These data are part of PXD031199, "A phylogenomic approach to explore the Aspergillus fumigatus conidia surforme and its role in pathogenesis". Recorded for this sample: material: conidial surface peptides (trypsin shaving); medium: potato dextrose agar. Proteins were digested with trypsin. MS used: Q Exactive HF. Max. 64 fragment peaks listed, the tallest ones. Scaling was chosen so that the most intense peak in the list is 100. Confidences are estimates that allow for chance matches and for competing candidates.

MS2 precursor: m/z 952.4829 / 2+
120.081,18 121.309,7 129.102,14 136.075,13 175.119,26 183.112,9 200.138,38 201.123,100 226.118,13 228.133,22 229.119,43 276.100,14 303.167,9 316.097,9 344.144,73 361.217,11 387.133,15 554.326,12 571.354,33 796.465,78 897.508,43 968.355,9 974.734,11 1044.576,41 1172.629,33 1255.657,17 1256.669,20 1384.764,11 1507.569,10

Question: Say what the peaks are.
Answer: 175.119 = y1 +R | 361.217 = y3 +SV | 571.354 = y5 +PL | 796.465 = y7 +PQ | 897.508 = y8 +T | 1044.576 = y9 +F | 1172.629 = y11 +GA | 229.119 = b2 +DI | 344.144 = b3 +D | 554.326 = y5-NH3 | 201.123 = a2 | 226.118 = int(PQ) | 276.100 = int(QM[+15.9949]) | 120.081 = imm F

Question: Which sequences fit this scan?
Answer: DIDIQM[+15.9949]GAFTPQPLSVR
Assignment confidence: 99%
Other possibilities: none found

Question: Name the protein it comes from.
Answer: FAD-binding PCMH-type domain-containing protein (CNMCM8927_008012, A0AAN5YLW5, Aspergillus lentulus), residues 384 to 400 (shared; other genes: 2).

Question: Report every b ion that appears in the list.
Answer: b2 and b3.